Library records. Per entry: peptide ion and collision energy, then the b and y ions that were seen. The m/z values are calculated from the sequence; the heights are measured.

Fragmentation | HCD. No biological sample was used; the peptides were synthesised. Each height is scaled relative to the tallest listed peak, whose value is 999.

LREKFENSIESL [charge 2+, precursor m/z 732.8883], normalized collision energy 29
132.102 / 450 <y1>
219.134 / 689 <y2>
270.192 / 130 <b2>
348.177 / 200 <y3>
399.235 / 90 <b3>
459.246 / 120 <b7 2+>
502.762 / 400 <b8 2+>
527.330 / 150 <b4>
559.304 / 380 <b9 2+>
623.825 / 999 <b10 2+>
667.341 / 669 <b11 2+>
674.398 / 130 <b5>
676.346 / 290 <y11 2+>
803.441 / 350 <b6>
917.484 / 310 <b7>
1004.516 / 350 <b8>
1117.600 / 490 <b9>
1246.643 / 400 <b10>

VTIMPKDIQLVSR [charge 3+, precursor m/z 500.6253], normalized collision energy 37
175.119 / 170 <y1>
201.123 / 340 <b2>
262.151 / 160 <y2>
314.207 / 30 <b3>
361.219 / 270 <y3>
474.303 / 430 <y4>
479.788 / 370 <y8 2+>
528.314 / 829 <y9 2+>
593.834 / 200 <y10 2+>
602.362 / 390 <y5>
650.376 / 20 <y11 2+>
700.900 / 20 <y12 2+>
715.446 / 480 <y6>
785.423 / 40 <b7>
830.473 / 999 <y7>
898.507 / 10 <b8>
958.568 / 350 <y8>
1055.621 / 709 <y9>
1186.661 / 70 <y10>

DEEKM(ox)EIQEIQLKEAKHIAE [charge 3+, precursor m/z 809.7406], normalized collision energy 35
148.060 / 280 <y1>
219.098 / 370 <y2>
245.077 / 999 <b2>
332.182 / 90 <y3>
374.119 / 370 <b3>
389.650 / 90 <b6 2+>
463.259 / 100 <y8 2+>
469.241 / 609 <y4>
502.214 / 190 <b4>
510.221 / 170 <b8 2+>
519.801 / 70 <y9 2+>
574.742 / 240 <b9 2+>
597.336 / 210 <y5>
640.372 / 200 <y11 2+>
649.250 / 90 <b5>
668.373 / 190 <y6>
768.923 / 80 <y13 2+>
778.292 / 440 <b6>
797.415 / 290 <y7>
825.465 / 140 <y14 2+>
889.986 / 180 <y15 2+>
891.376 / 340 <b7>
925.510 / 400 <y8>
963.504 / 90 <y16 2+>
1019.435 / 110 <b8>
1038.594 / 260 <y9>
1148.478 / 180 <b9>
1166.653 / 140 <y10>

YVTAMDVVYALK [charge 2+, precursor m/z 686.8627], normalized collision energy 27
147.113 / 30 <y1>
260.197 / 20 <y2>
263.139 / 410 <b2>
331.234 / 40 <y3>
364.187 / 120 <b3>
435.224 / 40 <b4>
469.754 / 30 <y8 2+>
494.297 / 80 <y4>
555.797 / 50 <y10 2+>
566.264 / 10 <b5>
593.366 / 60 <y5>
681.291 / 20 <b6>
692.434 / 70 <y6>
780.360 / 20 <b7>
807.461 / 200 <y7>
938.502 / 330 <y8>
1009.539 / 250 <y9>
1110.586 / 999 <y10>
1209.655 / 40 <y11>

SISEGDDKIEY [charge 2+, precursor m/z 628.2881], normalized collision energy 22
182.081 / 539 <y1>
201.123 / 599 <b2>
288.155 / 150 <b3>
311.124 / 130 <y2>
417.198 / 60 <b4>
424.208 / 20 <y3>
473.230 / 20 <b9 2+>
474.219 / 10 <b5>
528.230 / 380 <y9 2+>
537.751 / 240 <b10 2+>
552.303 / 20 <y4>
584.772 / 20 <y10 2+>
589.246 / 20 <b6>
667.330 / 50 <y5>
704.273 / 10 <b7>
782.357 / 50 <y6>
832.368 / 70 <b8>
839.378 / 320 <y7>
945.452 / 300 <b9>
968.421 / 140 <y8>
1055.453 / 999 <y9>
1074.495 / 470 <b10>

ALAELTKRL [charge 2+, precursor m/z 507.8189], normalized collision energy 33
132.102 / 110 <y1>
185.128 / 420 <b2>
256.166 / 130 <b3>
288.203 / 40 <y2>
315.719 / 60 <y5 2+>
380.240 / 70 <y6 2+>
385.208 / 130 <b4>
415.758 / 410 <y7 2+>
472.300 / 180 <y8 2+>
517.346 / 310 <y4>
630.430 / 390 <y5>
759.472 / 410 <y6>
830.509 / 999 <y7>
943.594 / 30 <y8>

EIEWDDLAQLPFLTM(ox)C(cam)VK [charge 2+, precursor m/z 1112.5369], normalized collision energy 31
147.113 / 50 <y1>
243.134 / 200 <b2>
246.181 / 30 <y2>
372.177 / 250 <b3>
406.212 / 140 <y3>
553.247 / 170 <y4>
558.256 / 50 <b4>
654.295 / 310 <y5>
673.283 / 70 <b5>
767.379 / 130 <y6>
788.310 / 120 <b6>
901.394 / 80 <b7>
914.447 / 70 <y7>
972.431 / 80 <b8>
1011.500 / 999 <y8>
1100.490 / 30 <b9>
1124.584 / 230 <y9>
1213.573 / 20 <b10>
1252.643 / 90 <y10>
1323.680 / 120 <y11>
1436.764 / 30 <y12>
1551.791 / 30 <y13>
1666.818 / 30 <y14>

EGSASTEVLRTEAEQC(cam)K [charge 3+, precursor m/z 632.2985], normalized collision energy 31
147.113 / 50 <y1>
187.071 / 50 <b2>
274.103 / 40 <b3>
307.143 / 120 <y2>
435.202 / 50 <y3>
511.240 / 140 <y8 2+>
567.782 / 160 <y9 2+>
617.316 / 310 <y10 2+>
635.282 / 110 <y5>
681.838 / 420 <y11 2+>
732.362 / 749 <y12 2+>
764.324 / 10 <y6>
775.878 / 999 <y13 2+>
811.396 / 210 <y14 2+>
854.912 / 170 <y15 2+>
865.372 / 50 <y7>
874.415 / 10 <b9>
883.423 / 110 <y16 2+>
1134.557 / 20 <y9>

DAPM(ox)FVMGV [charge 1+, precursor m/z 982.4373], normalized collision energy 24
306.148 / 30 <y3>
431.159 / 100 <b4>
552.285 / 50 <y5>
578.228 / 330 <b5>
677.296 / 999 <b6>
796.373 / 919 <y7>
808.337 / 529 <b7>
865.358 / 210 <b8>
867.410 / 20 <y8>

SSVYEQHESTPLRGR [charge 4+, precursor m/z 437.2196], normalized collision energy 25
175.071 / 130 <b2>
274.140 / 10 <b3>
351.525 / 10 <y9 3+>
394.211 / 40 <y10 3+>
437.225 / 170 <y11 3+>
458.254 / 50 <y8 2+>
491.580 / 999 <y12 3+>
524.602 / 839 <y13 3+>
526.783 / 80 <y9 2+>
553.613 / 200 <y14 3+>
590.813 / 70 <y10 2+>
655.334 / 90 <y11 2+>
736.866 / 60 <y12 2+>

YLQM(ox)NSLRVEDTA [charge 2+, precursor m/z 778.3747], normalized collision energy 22
191.103 / 240 <y2>
277.155 / 210 <b2>
306.130 / 170 <y3>
405.213 / 250 <b3>
435.172 / 160 <y4>
511.758 / 80 <b8 2+>
534.241 / 140 <y5>
552.249 / 110 <b4>
561.292 / 110 <b9 2+>
625.814 / 450 <b10 2+>
640.301 / 859 <y11 2+>
666.292 / 70 <b5>
683.327 / 789 <b11 2+>
690.342 / 260 <y6>
696.843 / 140 <y12 2+>
733.851 / 999 <b12 2+>
753.324 / 50 <b6>
803.426 / 120 <y7>
866.408 / 60 <b7>
890.458 / 140 <y8>
1004.501 / 180 <y9>
1022.509 / 170 <b8>
1121.577 / 240 <b9>
1151.536 / 270 <y10>
1250.620 / 180 <b10>
1279.595 / 160 <y11>
1365.647 / 90 <b11>

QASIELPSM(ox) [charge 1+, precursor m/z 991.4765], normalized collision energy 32
166.053 / 110 <y1>
200.103 / 110 <b2>
253.085 / 180 <y2>
287.135 / 70 <b3>
350.138 / 999 <y3>
400.219 / 60 <b4>
463.222 / 240 <y4>
529.262 / 180 <b5>
642.346 / 70 <b6>